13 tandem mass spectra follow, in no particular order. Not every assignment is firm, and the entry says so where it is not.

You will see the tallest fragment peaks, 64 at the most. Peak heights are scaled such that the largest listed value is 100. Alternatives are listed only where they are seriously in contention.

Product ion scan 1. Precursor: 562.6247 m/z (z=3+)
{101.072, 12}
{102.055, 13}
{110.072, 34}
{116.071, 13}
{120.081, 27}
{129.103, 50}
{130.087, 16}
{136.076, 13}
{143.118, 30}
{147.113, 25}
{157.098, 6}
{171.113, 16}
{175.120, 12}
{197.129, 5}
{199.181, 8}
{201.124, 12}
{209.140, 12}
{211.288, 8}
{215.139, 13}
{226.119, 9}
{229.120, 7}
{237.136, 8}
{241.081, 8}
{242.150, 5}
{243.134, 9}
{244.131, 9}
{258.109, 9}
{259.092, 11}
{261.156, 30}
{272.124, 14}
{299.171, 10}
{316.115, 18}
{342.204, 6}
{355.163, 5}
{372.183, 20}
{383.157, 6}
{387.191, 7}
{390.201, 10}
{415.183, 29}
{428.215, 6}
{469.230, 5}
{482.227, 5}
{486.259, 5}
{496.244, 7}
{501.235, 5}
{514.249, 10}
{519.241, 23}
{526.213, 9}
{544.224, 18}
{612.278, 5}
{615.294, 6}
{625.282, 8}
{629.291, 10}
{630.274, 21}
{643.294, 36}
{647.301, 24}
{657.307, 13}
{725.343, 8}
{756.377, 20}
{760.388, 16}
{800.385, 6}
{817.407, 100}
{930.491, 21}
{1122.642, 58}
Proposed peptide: no reliable match

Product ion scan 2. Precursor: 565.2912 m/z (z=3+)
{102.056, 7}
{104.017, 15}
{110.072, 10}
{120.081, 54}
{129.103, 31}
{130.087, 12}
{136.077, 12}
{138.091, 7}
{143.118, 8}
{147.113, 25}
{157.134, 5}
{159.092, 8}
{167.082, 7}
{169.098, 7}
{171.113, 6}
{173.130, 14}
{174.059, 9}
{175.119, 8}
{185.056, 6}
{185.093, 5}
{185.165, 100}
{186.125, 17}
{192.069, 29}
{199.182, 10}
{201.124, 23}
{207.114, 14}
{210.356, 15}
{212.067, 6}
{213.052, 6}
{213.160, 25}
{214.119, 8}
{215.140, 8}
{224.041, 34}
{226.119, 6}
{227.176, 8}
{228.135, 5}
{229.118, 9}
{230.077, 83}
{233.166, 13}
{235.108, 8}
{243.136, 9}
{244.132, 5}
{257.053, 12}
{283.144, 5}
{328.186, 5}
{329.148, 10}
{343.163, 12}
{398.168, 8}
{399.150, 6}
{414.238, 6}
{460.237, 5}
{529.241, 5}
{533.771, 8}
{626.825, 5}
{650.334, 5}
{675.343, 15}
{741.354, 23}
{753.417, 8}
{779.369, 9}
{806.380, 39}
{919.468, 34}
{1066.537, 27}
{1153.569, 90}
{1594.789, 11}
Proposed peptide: VLDNVSFIMNRE[Methyl]DK (about even); alternatively VLDNVSFIMNR[Methyl]EDK (less likely); alternatively VLDNVSFIMNRED[Methyl]K (less likely)
Ions assigned under the best match:
  147.113 y1 +K
  675.343 y5
  806.380 y6 +M
  919.468 y7 +I
  460.237 y7²⁺
  1066.537 y8 +F
  533.771 y8²⁺
  1153.569 y9 +S
  626.825 y10²⁺ +V
  741.354 y12²⁺ +DN
  1594.789 y13 +L
  213.160 b2 +VL
  328.186 b3 +D
  129.103 y1-H2O
  130.087 y1-NH3
  244.132 y2-H2O
  185.165 a2
  186.125 internal NV-CO
  201.124 internal LD-CO
  207.114 internal SF-CO
  214.119 internal NV
  229.118 internal LD
  230.077 internal DN
  235.108 internal SF
  329.148 internal DNV
  343.163 internal LDN
  529.241 internal NRE[Methyl]D
  120.081 immonium F

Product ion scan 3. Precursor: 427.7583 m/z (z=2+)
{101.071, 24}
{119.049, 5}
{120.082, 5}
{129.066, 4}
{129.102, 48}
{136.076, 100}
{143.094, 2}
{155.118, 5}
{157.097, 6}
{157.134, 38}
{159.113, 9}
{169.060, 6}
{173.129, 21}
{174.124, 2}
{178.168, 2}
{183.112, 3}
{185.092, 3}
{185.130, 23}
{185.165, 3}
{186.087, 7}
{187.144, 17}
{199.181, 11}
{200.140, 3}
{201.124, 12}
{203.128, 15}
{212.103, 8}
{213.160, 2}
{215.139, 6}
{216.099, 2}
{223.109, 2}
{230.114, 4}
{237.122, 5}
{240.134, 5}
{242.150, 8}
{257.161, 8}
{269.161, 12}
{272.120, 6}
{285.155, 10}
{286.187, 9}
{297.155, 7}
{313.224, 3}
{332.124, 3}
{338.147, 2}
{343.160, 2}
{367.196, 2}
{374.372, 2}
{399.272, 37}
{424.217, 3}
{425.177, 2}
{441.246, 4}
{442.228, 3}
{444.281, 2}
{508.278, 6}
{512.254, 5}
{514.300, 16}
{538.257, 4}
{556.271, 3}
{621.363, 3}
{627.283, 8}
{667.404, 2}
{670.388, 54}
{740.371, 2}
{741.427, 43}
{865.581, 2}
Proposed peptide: IAGVDIPR[Methyl] (highly likely)
Ions assigned:
  286.187 y2 +PR[Methyl]
  399.272 y3 +I
  514.300 y4 +D
  670.388 y6 +GV
  741.427 y7 +A
  185.130 b2 +IA
  242.150 b3 +G
  269.161 y2-NH3
  157.134 a2
  343.160 internal AGVD

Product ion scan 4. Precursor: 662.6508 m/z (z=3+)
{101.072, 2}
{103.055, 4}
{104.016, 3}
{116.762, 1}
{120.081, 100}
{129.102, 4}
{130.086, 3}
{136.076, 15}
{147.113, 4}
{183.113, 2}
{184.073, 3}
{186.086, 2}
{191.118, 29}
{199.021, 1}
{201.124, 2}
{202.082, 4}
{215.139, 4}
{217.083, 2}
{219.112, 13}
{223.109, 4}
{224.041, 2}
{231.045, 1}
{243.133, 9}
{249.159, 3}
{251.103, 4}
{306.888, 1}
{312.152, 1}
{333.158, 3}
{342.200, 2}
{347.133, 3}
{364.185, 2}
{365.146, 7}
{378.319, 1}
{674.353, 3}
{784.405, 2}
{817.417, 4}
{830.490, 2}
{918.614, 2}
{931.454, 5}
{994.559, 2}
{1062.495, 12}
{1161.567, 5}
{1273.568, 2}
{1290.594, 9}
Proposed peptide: FANSYLEVMNE[Methyl]RENQK (more likely than not); alternatively FANSYLEVMNERE[Methyl]NQK (less likely); alternatively FANSYLEVMNER[Methyl]ENQK (less likely)
Ions assigned under the best match:
  147.113 y1 +K
  674.353 y5
  817.417 y6 +E[Methyl]
  931.454 y7 +N
  1062.495 y8 +M
  1161.567 y9 +V
  1290.594 y10 +E
  219.112 b2 +FA
  333.158 b3 +N
  129.102 y1-H2O
  130.086 y1-NH3
  1273.568 y10-NH3
  191.118 a2
  184.073 internal NS-H2O
  186.086 internal AN
  202.082 internal NS
  215.139 internal LE-CO
  223.109 internal SY-CO
  243.133 internal LE
  251.103 internal SY
  342.200 internal LEV
  347.133 internal NSY-H2O
  364.185 internal SYL
  365.146 internal NSY
  101.072 immonium Q
  120.081 immonium F
  136.076 immonium Y

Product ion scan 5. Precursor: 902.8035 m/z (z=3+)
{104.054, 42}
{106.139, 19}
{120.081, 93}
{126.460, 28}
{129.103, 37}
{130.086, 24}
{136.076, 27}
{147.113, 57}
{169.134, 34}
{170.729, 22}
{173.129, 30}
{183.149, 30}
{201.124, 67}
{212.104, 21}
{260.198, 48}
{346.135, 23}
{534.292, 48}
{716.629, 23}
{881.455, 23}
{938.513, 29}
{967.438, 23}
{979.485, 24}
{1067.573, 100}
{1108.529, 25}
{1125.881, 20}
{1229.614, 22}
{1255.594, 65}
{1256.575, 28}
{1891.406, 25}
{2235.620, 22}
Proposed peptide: ETLRLPLDEIASIFETW[Trp->Kynurenin]NQGELK (less likely)
Ions assigned:
  147.113 y1 +K
  260.198 y2 +L
  979.485 y8
  1108.529 y9 +E
  1255.594 y10 +F
  1067.573 b9
  534.292 b9²⁺
  129.103 y1-H2O
  130.086 y1-NH3
  173.129 internal SI-CO
  201.124 internal SI
  120.081 immonium F

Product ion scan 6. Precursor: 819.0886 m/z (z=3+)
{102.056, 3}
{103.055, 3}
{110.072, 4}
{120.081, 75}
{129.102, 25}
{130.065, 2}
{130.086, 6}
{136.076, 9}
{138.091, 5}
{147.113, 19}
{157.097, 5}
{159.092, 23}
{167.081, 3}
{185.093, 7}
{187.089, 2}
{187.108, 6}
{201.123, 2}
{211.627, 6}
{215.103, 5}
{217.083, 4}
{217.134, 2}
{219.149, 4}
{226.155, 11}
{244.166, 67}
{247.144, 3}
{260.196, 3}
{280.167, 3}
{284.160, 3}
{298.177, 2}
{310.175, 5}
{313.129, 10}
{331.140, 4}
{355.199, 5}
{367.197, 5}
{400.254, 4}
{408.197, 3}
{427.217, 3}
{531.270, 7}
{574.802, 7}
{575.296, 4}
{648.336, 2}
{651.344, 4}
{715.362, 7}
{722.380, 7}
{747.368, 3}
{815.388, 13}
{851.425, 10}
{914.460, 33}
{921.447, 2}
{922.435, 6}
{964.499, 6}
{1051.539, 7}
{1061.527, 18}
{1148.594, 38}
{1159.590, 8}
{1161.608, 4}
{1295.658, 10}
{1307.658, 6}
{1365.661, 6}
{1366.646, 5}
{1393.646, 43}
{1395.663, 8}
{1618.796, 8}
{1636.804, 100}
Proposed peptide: SEIKGDANVFVFPSLEAGNIGYK (almost certain)
Ions assigned:
  147.113 y1 +K
  310.175 y2 +Y
  367.197 y3 +G
  651.344 y6 +GNI
  722.380 y7 +A
  851.425 y8 +E
  964.499 y9 +L
  1051.539 y10 +S
  1148.594 y11 +P
  574.802 y11²⁺
  1295.658 y12 +F
  648.336 y12²⁺
  217.083 b2 +SE
  815.388 b8
  408.197 b8²⁺
  914.460 b9 +V
  1061.527 b10 +F
  531.270 b10²⁺
  1307.658 b12 +VF
  129.102 y1-H2O
  130.086 y1-NH3
  157.097 internal PS-CO
  167.081 internal PS-H2O
  185.093 internal PS
  201.123 internal SL
  219.149 internal VF-CO
  247.144 internal VF
  280.167 internal PSL-H2O
  298.177 internal PSL
  427.217 internal PSLE
  102.056 immonium E
  120.081 immonium F
  136.076 immonium Y

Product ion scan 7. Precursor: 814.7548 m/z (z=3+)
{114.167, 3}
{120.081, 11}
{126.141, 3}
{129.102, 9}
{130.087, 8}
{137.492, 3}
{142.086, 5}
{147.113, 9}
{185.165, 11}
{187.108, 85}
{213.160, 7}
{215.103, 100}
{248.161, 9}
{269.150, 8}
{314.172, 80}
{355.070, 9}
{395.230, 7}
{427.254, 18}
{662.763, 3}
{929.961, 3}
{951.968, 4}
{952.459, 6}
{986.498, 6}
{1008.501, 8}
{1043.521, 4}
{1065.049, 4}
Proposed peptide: DVVLLDVTPLSLGIETMGGVFTK + a calcium ion in place of two protons (+37.947 Da) (site open) (about even)
Ions assigned:
  147.113 y1 +K
  248.161 y2 +T
  395.230 y3 +F
  951.968 y18²⁺
  1008.501 y19²⁺ +L
  1065.049 y20²⁺ +L
  215.103 b2 +DV
  314.172 b3 +V
  427.254 b4 +L
  129.102 y1-H2O
  130.087 y1-NH3
  187.108 a2
  185.165 internal VL-CO
  213.160 internal VL
  120.081 immonium F

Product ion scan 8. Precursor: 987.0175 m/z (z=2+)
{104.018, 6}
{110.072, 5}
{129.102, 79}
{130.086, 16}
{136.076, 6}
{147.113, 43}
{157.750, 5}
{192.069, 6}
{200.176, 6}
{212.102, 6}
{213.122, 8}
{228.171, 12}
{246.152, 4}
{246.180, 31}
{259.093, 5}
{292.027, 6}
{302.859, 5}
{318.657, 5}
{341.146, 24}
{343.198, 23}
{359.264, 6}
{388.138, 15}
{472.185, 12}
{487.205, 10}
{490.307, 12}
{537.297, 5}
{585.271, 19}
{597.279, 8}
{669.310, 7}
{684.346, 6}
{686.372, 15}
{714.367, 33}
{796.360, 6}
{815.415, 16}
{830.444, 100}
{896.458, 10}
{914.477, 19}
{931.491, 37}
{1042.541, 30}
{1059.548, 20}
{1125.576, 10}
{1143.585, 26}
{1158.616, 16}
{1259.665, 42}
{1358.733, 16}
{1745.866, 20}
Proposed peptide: KVDE[Methyl]EVTVQTPGGEMLVK (about even); alternatively KVDEE[Methyl]VTVQTPGGEMLVK (about even)
Ions assigned under the best match:
  147.113 y1 +K
  246.180 y2 +V
  359.264 y3 +L
  490.307 y4 +M
  830.444 y8
  931.491 y9 +T
  1059.548 y10 +Q
  1158.616 y11 +V
  1259.665 y12 +T
  1358.733 y13 +V
  1745.866 y16 +DE[Methyl]E
  228.171 b2 +KV
  343.198 b3 +D
  714.367 b6 +E[Methyl]EV
  815.415 b7 +T
  914.477 b8 +V
  1042.541 b9 +Q
  1143.585 b10 +T
  129.102 y1-H2O
  130.086 y1-NH3
  1125.576 b10-H2O
  200.176 a2
  686.372 a6
  212.102 internal PGG
  259.093 internal DE[Methyl]
  341.146 internal PGGE
  388.138 internal DE[Methyl]E
  472.185 internal PGGEM
  487.205 internal VDE[Methyl]E
  585.271 internal PGGEML

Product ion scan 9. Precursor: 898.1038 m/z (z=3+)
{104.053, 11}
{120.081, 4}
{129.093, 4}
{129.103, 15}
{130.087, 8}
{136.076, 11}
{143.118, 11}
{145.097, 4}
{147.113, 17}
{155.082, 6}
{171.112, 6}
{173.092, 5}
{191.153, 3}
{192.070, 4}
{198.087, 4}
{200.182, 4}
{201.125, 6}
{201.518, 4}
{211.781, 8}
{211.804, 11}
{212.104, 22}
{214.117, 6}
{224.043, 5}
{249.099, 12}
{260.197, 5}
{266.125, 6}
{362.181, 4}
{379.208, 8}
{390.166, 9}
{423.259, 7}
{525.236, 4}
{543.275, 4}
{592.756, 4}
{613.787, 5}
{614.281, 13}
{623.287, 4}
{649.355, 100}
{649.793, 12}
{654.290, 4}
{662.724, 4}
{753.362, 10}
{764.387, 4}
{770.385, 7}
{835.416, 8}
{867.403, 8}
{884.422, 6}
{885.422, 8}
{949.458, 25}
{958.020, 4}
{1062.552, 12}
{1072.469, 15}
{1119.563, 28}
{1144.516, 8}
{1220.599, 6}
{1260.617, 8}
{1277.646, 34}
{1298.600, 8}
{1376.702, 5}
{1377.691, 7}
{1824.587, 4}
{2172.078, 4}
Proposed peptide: QHLYEVN[Deamidated]MGATAVGTGLNADPEYIK (more likely than not)
Ions assigned:
  147.113 y1 +K
  260.197 y2 +I
  423.259 y3 +Y
  649.355 y5 +PE
  764.387 y6 +D
  835.416 y7 +A
  949.458 y8 +N
  1062.552 y9 +L
  1119.563 y10 +G
  1220.599 y11 +T
  1277.646 y12 +G
  1376.702 y13 +V
  266.125 b2 +QH
  379.208 b3 +L
  770.385 b6 +YEV
  885.422 b7 +N[Deamidated]
  1144.516 b10 +MGA
  623.287 b11²⁺ +T
  129.103 y1-H2O
  130.087 y1-NH3
  1260.617 y12-NH3
  249.099 b2-NH3
  362.181 b3-NH3
  525.236 b4-NH3
  654.290 b5-NH3
  753.362 b6-NH3
  867.403 b7-H2O
  614.281 b11-H2O²⁺
  1298.600 b12-H2O
  649.793 b12-H2O²⁺
  143.118 internal AV-CO
  145.097 internal AT-CO
  155.082 internal AT-H2O
  171.112 internal AV
  173.092 internal AT
  390.166 internal PEY
  104.053 immonium M
  136.076 immonium Y

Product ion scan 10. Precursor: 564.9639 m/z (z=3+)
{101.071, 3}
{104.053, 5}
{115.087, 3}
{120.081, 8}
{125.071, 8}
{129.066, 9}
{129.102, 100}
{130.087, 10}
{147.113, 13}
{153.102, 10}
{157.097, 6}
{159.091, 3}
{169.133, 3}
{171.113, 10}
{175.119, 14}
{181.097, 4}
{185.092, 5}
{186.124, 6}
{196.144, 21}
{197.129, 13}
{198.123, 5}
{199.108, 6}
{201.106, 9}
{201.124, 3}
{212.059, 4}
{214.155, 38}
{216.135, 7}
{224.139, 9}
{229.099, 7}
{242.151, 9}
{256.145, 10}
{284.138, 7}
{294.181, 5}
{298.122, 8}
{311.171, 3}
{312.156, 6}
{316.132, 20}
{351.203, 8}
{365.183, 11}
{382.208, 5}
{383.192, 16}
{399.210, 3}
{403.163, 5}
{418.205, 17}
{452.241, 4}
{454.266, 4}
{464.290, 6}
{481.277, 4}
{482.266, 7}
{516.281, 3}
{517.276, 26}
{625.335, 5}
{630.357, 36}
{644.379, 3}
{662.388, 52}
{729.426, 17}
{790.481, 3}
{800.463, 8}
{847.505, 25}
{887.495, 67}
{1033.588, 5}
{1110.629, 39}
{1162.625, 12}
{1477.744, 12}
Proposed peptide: KSPMSPW[Dioxidation]GKPTLGFK (more likely than not)
Ions assigned:
  147.113 y1 +K
  294.181 y2 +F
  351.203 y3 +G
  464.290 y4 +L
  662.388 y6 +PT
  790.481 y7 +K
  847.505 y8 +G
  1162.625 y10 +PW[Dioxidation]
  625.335 y11²⁺ +S
  1477.744 y13 +PM
  216.135 b2 +KS
  157.097 b3²⁺ +P
  129.102 y1-H2O
  130.087 y1-NH3
  644.379 y6-H2O
  198.123 b2-H2O
  199.108 b2-NH3
  298.122 internal SPM-H2O
  316.132 internal SPM
  403.163 internal SPW[Dioxidation]
  516.281 internal PTLGF
  104.053 immonium M
  120.081 immonium F
  159.091 immonium W

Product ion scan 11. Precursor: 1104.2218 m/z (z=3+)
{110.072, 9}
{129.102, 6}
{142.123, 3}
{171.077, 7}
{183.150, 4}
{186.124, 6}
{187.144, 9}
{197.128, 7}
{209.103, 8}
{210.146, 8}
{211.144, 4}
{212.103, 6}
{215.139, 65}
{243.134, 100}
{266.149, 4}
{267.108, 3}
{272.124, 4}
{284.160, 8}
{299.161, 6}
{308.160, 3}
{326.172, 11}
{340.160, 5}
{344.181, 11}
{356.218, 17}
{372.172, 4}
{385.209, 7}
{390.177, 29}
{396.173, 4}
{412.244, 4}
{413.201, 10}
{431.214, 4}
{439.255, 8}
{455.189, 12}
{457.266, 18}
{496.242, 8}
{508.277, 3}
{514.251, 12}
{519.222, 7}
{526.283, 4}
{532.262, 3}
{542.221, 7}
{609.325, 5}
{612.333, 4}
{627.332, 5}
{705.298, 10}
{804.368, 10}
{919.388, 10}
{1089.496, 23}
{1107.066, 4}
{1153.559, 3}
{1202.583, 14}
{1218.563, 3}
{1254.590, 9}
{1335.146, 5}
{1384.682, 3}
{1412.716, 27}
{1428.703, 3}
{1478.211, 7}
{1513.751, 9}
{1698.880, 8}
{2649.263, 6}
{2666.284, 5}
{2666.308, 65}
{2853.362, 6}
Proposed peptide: LEITSTPNQDSPLSEGKTPILGLDVWEHAY (highly likely)
Ions assigned:
  390.177 y3 +HAY
  519.222 y4 +E
  705.298 y5 +W
  804.368 y6 +V
  919.388 y7 +D
  1089.496 y9 +GL
  1202.583 y10 +L
  1412.716 y12 +PI
  1513.751 y13 +T
  1698.880 y15 +GK
  2666.308 y24
  1478.211 y27²⁺ +TST
  243.134 b2 +LE
  356.218 b3 +I
  457.266 b4 +T
  2649.263 y24-NH3
  439.255 b4-H2O
  526.283 b5-H2O
  627.332 b6-H2O
  215.139 a2
  183.150 internal PL-CO
  186.124 internal GK
  209.103 internal HA
  211.144 internal PL
  212.103 internal PN
  267.108 internal EH
  326.172 internal EIT-H2O
  340.160 internal PNQ
  344.181 internal EIT
  385.209 internal SPLS
  413.201 internal DSPL
  431.214 internal EITS
  455.189 internal PNQD
  542.221 internal PNQDS
  612.333 internal PLSEGK
  110.072 immonium H

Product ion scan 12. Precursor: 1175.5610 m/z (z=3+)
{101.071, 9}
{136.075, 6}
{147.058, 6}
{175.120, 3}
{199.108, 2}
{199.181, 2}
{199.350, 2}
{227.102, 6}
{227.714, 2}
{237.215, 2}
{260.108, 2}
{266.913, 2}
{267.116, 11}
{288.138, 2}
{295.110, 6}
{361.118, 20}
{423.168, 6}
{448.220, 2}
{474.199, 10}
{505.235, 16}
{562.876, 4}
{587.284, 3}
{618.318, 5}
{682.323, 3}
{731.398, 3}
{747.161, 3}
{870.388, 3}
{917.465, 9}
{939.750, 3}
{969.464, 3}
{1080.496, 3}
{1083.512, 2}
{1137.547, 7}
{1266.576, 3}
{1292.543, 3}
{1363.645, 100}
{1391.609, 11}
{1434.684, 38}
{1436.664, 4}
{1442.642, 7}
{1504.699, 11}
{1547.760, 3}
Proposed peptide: YMQPASDREDVVLC[+71.0371]ADLIAPEGYGEIIGGSER (highly likely)
Ions assigned:
  175.120 y1 +R
  448.220 y4 +GSE
  505.235 y5 +G
  618.318 y6 +I
  731.398 y7 +I
  917.465 y9 +GE
  1137.547 y11 +GY
  1266.576 y12 +E
  1363.645 y13 +P
  682.323 y13²⁺
  1434.684 y14 +A
  1547.760 y15 +I
  295.110 b2 +YM
  423.168 b3 +Q
  1292.543 b11
  1391.609 b12 +V
  1504.699 b13 +L
  267.116 a2
  199.108 internal PE-CO
  227.102 internal PE
  260.108 internal MQ
  288.138 internal LC[+71.0371]
  361.118 internal C[+71.0371]AD
  474.199 internal LC[+71.0371]AD
  101.071 immonium Q
  136.075 immonium Y

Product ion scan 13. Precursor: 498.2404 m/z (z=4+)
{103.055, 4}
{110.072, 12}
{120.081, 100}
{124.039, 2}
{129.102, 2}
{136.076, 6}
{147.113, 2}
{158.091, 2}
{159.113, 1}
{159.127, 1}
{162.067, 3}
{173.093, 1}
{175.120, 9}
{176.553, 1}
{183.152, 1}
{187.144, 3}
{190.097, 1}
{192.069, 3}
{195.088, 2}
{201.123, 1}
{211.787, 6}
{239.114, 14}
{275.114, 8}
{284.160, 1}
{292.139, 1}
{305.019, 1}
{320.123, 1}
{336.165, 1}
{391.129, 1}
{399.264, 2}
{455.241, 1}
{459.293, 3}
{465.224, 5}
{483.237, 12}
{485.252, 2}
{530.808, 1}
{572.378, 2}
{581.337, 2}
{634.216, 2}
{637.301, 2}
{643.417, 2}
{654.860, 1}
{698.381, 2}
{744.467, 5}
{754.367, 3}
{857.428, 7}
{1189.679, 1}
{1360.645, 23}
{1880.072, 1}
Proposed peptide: HTPFFSN[Ammonia-loss]YRPQFYFR (more likely than not)
Ions assigned:
  175.120 y1 +R
  485.252 y3 +YF
  857.428 y6 +PQF
  637.301 y9²⁺ +N[Ammonia-loss]YR
  1360.645 y10 +S
  754.367 y11²⁺ +F
  239.114 b2 +HT
  336.165 b3 +P
  483.237 b4 +F
  158.091 y1-NH3
  465.224 b4-H2O
  455.241 a4
  110.072 immonium H
  120.081 immonium F
  136.076 immonium Y

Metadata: Sample species: Bacillus subtilis subsp. subtilis str. 168. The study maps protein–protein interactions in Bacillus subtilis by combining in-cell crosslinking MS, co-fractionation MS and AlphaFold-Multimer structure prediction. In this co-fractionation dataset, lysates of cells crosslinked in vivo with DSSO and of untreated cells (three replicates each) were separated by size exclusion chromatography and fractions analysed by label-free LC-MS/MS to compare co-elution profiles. The proteins were cleaved with trypsin. The data come from Q Exactive.